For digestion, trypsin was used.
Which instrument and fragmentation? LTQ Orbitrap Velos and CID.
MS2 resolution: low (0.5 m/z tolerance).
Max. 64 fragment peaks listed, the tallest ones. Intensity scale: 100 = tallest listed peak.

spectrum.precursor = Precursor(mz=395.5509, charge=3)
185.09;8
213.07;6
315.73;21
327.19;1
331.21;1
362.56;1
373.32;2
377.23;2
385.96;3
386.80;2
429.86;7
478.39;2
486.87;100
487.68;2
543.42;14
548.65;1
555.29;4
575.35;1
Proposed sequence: VLNIDPSDRR
Reliability: confident
Lower-ranked matches: none
Modifications: none; Molecular formula: C49H85N17O17; Error: -0.1 ppm; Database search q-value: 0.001; Residues whose order the peaks leave open: P6-R10
Peak annotations:
y8^2+: 486.87
y5^2+: 315.73
y9^2+: 543.42
a2: 185.09
y7^2+: 429.86
b2: 213.07
b5: 555.29
y6^2+: 373.32